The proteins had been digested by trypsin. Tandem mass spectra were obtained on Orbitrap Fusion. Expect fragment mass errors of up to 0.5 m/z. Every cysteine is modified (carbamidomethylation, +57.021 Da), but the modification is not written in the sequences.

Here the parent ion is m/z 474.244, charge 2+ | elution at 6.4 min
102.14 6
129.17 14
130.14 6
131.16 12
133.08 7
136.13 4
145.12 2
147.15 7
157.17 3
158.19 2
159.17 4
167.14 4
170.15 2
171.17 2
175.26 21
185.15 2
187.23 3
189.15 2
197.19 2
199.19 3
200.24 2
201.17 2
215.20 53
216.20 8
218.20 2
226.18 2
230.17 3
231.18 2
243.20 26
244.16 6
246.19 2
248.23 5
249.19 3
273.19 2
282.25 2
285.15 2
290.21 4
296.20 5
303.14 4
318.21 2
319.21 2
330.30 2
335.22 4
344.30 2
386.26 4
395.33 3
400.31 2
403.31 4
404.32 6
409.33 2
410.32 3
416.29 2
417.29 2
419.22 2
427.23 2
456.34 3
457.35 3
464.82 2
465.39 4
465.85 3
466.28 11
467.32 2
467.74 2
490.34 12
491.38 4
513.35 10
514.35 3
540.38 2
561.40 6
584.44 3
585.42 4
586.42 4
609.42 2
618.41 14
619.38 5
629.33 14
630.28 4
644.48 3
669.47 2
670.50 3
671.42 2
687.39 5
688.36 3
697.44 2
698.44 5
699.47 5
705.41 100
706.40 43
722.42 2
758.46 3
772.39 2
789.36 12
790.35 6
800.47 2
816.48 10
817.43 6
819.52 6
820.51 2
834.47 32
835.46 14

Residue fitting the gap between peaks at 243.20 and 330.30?
Subtraction gives 87.10, which matches the residue mass of serine (S) (87.03).

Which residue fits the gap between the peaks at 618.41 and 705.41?
The separation is 87.00, consistent with serine (S) at residue mass 87.03.

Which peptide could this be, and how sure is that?
IESGASLDR (confident)

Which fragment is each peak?
157.17 [y1-H2O+], 175.26 [y1+], 215.20 [a2+], 243.20 [b2+], 273.19 [y2-NH3+], 290.21 [y2+], 330.30 [b3+], 386.26 [y3-NH3+], 403.31 [y3+], 490.34 [y4+], 491.38 [y4+ isotope], 561.40 [y5+], 618.41 [y6+], 619.38 [y6+ isotope], 687.39 [y7-H2O+], 705.41 [y7+], 706.40 [y7+ isotope], 816.48 [y8-H2O+], 834.47 [y8+], 835.46 [y8+ isotope]